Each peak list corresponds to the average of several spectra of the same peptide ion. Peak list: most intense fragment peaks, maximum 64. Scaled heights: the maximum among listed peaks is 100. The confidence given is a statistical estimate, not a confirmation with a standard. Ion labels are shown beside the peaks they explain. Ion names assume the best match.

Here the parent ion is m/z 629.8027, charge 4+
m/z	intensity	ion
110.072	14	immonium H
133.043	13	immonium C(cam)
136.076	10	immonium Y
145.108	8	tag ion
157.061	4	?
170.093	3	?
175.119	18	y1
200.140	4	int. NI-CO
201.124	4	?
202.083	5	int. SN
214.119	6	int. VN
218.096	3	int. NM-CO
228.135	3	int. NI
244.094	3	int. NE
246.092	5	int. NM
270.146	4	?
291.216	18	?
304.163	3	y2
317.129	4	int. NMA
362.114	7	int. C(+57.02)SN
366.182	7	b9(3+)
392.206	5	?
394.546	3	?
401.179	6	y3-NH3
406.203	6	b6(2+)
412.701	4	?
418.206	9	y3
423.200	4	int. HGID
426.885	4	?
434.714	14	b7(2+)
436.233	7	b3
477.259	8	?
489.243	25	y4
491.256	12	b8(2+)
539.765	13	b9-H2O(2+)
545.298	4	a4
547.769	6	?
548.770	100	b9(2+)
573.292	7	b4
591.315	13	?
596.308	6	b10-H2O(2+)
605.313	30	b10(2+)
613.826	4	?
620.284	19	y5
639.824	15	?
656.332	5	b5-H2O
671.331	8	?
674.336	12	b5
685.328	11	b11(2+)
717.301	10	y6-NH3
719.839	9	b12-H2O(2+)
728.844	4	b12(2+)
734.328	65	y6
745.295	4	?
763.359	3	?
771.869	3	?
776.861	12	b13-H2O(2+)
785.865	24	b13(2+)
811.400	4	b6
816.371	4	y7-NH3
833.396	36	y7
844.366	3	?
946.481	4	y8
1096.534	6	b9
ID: (+144.10)-YGAHTHGIDIC(+57.02)SNIVNMANER
How sure: confident, 99%
Alternatives: none
Modified residues: an iTRAQ 4-plex tag on the N-terminus and carbamidomethylation on C11; Molecular formula: C102[13C]3H166N33[15N]O34S2; Bond coverage: 18 of 20; Protein: Phosphoethanolamine N-methyltransferase (PMT, Q8IDQ9); Residues: 77-97

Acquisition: Taxon: Plasmodium falciparum. The experiment used HCD for fragmentation.